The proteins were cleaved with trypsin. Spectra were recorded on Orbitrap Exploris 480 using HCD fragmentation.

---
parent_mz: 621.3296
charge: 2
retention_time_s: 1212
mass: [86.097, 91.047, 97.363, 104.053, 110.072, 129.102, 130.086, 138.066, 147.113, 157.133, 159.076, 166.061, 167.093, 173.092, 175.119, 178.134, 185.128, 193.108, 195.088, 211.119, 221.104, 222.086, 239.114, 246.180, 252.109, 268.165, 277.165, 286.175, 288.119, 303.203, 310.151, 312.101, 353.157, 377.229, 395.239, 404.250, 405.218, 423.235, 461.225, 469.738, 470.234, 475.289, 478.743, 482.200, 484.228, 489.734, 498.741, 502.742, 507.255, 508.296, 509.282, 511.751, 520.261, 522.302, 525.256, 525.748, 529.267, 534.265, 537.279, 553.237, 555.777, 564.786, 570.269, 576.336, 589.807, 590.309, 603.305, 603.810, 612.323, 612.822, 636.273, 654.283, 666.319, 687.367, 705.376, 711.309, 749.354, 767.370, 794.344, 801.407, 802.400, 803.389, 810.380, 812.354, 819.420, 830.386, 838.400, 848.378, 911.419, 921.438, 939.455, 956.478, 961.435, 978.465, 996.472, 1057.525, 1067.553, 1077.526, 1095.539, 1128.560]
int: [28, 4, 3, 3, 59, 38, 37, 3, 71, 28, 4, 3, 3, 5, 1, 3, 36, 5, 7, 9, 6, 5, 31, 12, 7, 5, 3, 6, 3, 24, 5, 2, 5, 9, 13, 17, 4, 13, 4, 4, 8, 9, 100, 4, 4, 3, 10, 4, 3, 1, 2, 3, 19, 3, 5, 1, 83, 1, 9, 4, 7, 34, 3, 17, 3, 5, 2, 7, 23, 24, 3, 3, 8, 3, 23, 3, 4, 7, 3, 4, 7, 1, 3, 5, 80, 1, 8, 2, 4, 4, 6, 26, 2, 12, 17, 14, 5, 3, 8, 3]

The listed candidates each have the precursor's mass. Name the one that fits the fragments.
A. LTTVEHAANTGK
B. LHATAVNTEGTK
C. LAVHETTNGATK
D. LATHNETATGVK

D = LATHNETATGVK. Tally of matched b and y ions: 4 for A, 6 for B, 7 for C and 26 for D.

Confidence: 0.99
Peak labels:
y1 147.113
y2 246.180
y3 303.203
y4 404.250
y5 475.289
y6 576.336
y7 705.376
y8 819.420
y9 956.478
y9^2 478.743
y10 1057.525
y10^2 529.267
y11 1128.560
y11^2 564.786
b2 185.128
b3 286.175
b4 423.235
b5 537.279
b6 666.319
b7 767.370
b8 838.400
b9 939.455
b9^2 470.234
b10 996.472
b10^2 498.741
b11 1095.539
y1-18 129.102
y1-17 130.086
y7-18 687.367
y8-18 801.407
y8-17 802.400
y9-18^2 469.738
y11-18^2 555.777
b3-18 268.165
b7-18 749.354
b9-18 921.438
b9-18^2 461.225
b10-18 978.465
b10-18^2 489.734
b11-18 1077.526
a2 157.133
a4 395.239
a5 509.282
a11 1067.553
precursor-18^2 612.323
precursor-17^2 612.822
int. TG 159.076
int. AT 173.092
int. TH-28 211.119
int. TH-18 221.104
int. TH 239.114
int. HN 252.109
int. ATH 310.151
int. THN 353.157
int. THNE 482.200
Imm-L/I 86.097
Imm-H 110.072